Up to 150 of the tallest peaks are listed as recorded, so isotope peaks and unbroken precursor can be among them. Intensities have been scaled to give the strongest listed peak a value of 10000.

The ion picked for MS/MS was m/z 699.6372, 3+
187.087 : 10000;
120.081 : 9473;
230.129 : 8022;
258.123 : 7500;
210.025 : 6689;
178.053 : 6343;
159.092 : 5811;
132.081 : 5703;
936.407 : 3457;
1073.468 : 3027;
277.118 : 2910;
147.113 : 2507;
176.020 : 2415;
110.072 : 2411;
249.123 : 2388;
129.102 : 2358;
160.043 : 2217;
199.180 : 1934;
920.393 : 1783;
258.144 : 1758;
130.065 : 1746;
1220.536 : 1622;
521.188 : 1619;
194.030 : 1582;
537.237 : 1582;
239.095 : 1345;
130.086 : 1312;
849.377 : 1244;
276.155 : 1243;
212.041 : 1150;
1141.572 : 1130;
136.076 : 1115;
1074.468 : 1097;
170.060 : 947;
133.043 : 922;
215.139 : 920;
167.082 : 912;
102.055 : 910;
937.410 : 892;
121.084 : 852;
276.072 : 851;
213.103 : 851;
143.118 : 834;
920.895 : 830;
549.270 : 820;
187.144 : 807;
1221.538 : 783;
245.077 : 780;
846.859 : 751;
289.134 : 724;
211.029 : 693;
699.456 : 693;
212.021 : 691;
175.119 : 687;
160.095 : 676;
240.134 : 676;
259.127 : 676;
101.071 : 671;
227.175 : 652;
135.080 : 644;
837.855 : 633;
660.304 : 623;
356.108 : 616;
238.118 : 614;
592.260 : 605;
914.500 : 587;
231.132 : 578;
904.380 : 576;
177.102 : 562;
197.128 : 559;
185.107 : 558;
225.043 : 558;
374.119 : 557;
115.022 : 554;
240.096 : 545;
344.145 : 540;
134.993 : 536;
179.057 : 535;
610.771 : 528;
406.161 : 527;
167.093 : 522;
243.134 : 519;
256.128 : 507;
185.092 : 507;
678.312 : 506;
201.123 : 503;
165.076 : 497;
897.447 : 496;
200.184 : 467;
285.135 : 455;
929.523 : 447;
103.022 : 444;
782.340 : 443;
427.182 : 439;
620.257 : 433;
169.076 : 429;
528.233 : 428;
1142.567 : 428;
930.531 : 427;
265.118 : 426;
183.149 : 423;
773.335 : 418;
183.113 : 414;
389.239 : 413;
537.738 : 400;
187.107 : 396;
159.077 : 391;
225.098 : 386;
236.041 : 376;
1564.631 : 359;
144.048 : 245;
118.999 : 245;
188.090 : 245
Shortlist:
1. AWFEEDVFHSGNEC[+57.0215]LEK | 99%
PTMs: carbamidomethylation on C14
Chemical formula: C93H129N23O31S
Calculated monoisotopic mass: 2095.8946 Da
Precursor mass error: -2.3 ppm
Explained intensity: 53%
Bond coverage: 13 of 16
Measured neutral mass: 2095.890 Da
Stretches of unproven order: A1-W2, E5-D6, G11-N12
Peak annotations: y1 +K (147.113), y2 +E (276.155), y3 +L (389.239), y4 +C[+57.0215] (549.270), y5 +E (678.312), y7 +GN (849.377), y8 +S (936.407), y9 +H (1073.468), y9++ (537.237), y10 +F (1220.536), y10++ (610.771), y11++ +V (660.304), y13++ +ED (782.340), y14++ +E (846.859), y15++ +F (920.393), b2 +AW (258.123), y1-H2O (129.102), y1-NH3 (130.086), y2-H2O (258.144), y9-H2O++ (528.233), y13-H2O++ (773.335), y14-H2O++ (837.855), a2 (230.129), int LE-CO (215.139), int HS (225.098), int LE (243.134), int ED (245.077), int FE-CO (249.123), int FE (277.118), int FH (285.135), int EDV (344.145), int EED-H2O (356.108), int EED (374.119), int FEE (406.161), int FEED (521.188), immonium E (102.055), immonium H (110.072), immonium F (120.081), immonium C(cam) (133.043), immonium W (159.092), immonium F isotope (121.084), immonium W isotope (160.095), a2 isotope (231.132), b2 isotope (259.127), y9++ isotope (537.738), y15++ isotope (920.895), y8 isotope (937.410), y9 isotope (1074.468), y10 isotope (1221.538)

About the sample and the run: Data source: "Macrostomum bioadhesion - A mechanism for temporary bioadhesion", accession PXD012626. Organism: Macrostomum lignano. Protease for the digest: trypsin. Measured on Q Exactive (HCD).